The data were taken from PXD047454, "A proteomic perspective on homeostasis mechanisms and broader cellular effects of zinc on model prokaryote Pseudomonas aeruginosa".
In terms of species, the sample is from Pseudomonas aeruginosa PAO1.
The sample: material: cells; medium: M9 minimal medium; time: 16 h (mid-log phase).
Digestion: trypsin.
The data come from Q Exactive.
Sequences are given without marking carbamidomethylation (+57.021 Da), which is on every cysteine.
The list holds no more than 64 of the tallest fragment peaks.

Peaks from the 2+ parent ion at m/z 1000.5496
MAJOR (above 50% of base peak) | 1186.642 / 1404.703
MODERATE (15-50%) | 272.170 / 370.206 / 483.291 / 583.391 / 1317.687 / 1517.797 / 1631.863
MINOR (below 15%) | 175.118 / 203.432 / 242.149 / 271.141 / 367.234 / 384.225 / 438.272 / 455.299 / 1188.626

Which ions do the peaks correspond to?
1186.642: y10, 1404.703: y12, 370.206: b5, 1317.687: y11, 1517.797: y13, 583.391: y5, 272.170: y2, 483.291: b6, 455.299: a6, 242.149: b3, 175.118: y1

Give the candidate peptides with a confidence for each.
AAVGALISMPEYVDVIVPR [0.99]